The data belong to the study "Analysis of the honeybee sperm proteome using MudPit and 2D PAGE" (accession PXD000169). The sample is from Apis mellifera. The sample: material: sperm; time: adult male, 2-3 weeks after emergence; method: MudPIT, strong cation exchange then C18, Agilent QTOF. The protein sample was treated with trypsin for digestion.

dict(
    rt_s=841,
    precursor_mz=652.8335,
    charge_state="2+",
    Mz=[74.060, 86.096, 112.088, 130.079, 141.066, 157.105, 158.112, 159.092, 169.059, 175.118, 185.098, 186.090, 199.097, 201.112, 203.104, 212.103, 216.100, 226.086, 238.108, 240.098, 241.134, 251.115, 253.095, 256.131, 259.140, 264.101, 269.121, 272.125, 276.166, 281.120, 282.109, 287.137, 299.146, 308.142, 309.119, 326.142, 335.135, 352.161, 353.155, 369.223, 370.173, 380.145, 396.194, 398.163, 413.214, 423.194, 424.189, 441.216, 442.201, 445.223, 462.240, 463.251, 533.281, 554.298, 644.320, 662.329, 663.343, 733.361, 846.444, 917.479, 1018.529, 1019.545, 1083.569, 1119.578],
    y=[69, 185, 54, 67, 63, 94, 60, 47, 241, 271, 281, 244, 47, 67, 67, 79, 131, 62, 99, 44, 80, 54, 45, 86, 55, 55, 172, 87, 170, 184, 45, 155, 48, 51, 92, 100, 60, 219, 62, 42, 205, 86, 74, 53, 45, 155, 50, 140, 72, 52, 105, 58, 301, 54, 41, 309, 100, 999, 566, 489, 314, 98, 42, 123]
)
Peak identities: y(1) 175.118 | y(2) 276.166 | y(3) 462.240 | y(4) 533.281 | y(5) 662.329 | y(6) 733.361 | y(7) 846.444 | y(8) 917.479 | y(9) 1018.529 | y(10) 1119.578 | b(2) 186.090 | b(3) 287.137 | y(1)-H2O 157.105 | y(3)-NH3 445.223 | b(2)-NH3 169.059 | b(3)-H2O 269.121 | b(4)-H2O 370.173 | b(6)-H2O 554.298 | a(3) 259.140 | parent-NH3 2+ 644.320 | internal TT 203.104 | internal NT 216.100 | internal AEA 272.125 | imm. T 74.060 | imm. L/I 86.096 | imm. R-NH3 112.088 | imm. W 159.092 | y(3) isotope 463.251 | y(5) isotope 663.343 | y(9) isotope 1019.545
Ranking: {"ANTTAIAEAWTR": "secure, 99%"}
Modifications: none
Error: +0.3 ppm
Bonds covered: 10 of 11
Taxon: Apis mellifera
Precursor neutral mass: 1303.652 Da
Termini: one end was not made by the enzyme
Order taken from the database: A1-N2